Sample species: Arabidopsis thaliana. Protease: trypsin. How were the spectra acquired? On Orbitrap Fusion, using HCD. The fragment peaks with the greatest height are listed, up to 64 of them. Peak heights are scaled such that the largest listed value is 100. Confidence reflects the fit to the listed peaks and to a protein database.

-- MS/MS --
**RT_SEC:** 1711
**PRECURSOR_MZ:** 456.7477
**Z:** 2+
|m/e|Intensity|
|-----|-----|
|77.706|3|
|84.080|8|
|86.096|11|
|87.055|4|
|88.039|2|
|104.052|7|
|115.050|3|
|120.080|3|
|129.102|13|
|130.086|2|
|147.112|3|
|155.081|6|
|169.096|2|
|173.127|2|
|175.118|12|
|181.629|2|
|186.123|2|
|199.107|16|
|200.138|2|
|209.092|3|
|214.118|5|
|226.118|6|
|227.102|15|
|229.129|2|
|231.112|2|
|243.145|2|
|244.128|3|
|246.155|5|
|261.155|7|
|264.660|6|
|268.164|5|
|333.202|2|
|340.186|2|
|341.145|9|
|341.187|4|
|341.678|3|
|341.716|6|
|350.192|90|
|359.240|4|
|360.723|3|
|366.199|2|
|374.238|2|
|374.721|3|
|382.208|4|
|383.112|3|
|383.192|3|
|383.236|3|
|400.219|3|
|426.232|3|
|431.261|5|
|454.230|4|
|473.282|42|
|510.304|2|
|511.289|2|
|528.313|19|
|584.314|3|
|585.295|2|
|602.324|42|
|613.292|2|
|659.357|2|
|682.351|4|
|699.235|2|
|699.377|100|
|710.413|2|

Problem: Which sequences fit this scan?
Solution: GGVPENIAR
Posterior probability: 99%

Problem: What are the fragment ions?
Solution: 86.096 = Imm-L/I, 87.055 = a2, 115.050 = b2, 175.118 = y1, 186.123 = a3, 199.107 = int(PE-CO), 209.092 = int(PE-H2O), 214.118 = b3, 227.102 = int(PE), 229.129 = y2-NH3, 246.155 = y2, 341.145 = int(PEN), 341.187 = y6-H2O^2, 341.678 = y6-NH3^2, 350.192 = y6^2, 359.240 = y3, 383.192 = int(GVPE), 454.230 = int(PENI), 473.282 = y4, 584.314 = y5-H2O, 585.295 = y5-NH3, 602.324 = y5, 682.351 = y6-NH3, 699.377 = y6

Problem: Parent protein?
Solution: Large ribosomal subunit protein uL16c (rpl16, P56793), residues 107 to 115.